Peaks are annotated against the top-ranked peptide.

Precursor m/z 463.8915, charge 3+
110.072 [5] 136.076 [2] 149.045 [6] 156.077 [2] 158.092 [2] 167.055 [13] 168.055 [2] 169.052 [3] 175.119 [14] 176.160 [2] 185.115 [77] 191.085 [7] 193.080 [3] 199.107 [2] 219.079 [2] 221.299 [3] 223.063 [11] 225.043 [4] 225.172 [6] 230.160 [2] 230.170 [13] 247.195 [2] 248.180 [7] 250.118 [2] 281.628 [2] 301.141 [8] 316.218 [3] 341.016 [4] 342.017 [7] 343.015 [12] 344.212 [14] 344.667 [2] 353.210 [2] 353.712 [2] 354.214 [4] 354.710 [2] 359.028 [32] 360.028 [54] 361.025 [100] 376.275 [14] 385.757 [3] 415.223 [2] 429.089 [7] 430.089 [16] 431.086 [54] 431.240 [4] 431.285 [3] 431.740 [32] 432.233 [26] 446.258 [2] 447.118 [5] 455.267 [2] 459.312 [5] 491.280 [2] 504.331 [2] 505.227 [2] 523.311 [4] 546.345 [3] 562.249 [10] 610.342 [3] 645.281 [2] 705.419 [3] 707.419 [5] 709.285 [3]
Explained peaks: 376.275 y(1), 230.170 whole tag, 562.249 b(3), 459.312 y(2)-CH4SO, 523.311 y(2), 709.285 b(4), 546.345 y(3)-CH4SO, 610.342 y(3), 505.227 b(2), 645.281 b(4)-CH4SO
Best hit: (tmt)-C(cam)DGM(ox)ASM(ox)K(tmt) - 90%
Mods: a TMT 6/10/11-plex tag on the N-terminus, carbamidomethylation on C1, oxidation on M4, oxidation on M7 and a TMT 6/10/11-plex tag on K8
Chemical formula: C49[13C]8H98N12[15N]2O19S3
Precursor mass error: +1.6 ppm
Matched intensity: 9%
Bonds covered: 6 of 7
Source protein: sulfate adenylyltransferase (sat, A0A6P1ZKR7)
Position in protein: 356-363
Protein's organism: Oceanidesulfovibrio marinus
Measured neutral mass: 1388.653 Da

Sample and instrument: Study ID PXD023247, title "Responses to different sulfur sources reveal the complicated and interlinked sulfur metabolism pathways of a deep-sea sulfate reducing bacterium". The sample originates from Oceanidesulfovibrio marinus. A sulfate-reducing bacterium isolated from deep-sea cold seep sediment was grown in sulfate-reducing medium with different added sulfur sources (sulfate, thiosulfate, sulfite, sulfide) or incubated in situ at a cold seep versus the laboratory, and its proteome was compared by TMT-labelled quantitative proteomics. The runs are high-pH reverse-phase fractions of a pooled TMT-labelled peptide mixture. Proteins were cut into peptides with trypsin. Mass spectrometer Q Exactive Plus, fragmentation HCD.